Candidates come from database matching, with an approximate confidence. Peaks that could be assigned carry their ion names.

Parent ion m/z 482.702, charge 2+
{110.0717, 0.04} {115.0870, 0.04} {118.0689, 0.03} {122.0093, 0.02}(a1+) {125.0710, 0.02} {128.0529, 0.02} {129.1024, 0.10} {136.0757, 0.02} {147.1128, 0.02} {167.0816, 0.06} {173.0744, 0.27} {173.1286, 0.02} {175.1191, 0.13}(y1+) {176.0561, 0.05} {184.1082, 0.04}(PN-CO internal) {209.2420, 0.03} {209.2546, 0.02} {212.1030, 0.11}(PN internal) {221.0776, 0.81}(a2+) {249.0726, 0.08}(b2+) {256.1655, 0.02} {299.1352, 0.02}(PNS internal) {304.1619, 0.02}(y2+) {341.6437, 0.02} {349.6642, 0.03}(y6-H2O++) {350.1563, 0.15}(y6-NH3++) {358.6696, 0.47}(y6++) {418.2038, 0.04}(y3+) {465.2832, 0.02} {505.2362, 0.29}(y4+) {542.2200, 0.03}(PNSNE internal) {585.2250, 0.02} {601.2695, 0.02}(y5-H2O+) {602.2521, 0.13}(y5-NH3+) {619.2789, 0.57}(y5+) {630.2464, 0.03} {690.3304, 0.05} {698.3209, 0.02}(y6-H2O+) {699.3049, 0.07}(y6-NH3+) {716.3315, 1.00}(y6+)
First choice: C[Methylthio]VPNSNER
ID confidence: 99%
Other candidates: none close
Share of listed intensity explained: 82%
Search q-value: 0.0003
Residues the ladder does not order: C1-V2

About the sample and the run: Organisms in this study: Caenorhabditis elegans and Homo sapiens. Sample details: strain: HEK293; material: cells; genotype: HA::AdipoR2 stable expression; extract: anti-HA immunoprecipitate; method: Q Exactive HF, HCD. Digestion was done with trypsin. Fragmentation was carried out by HCD.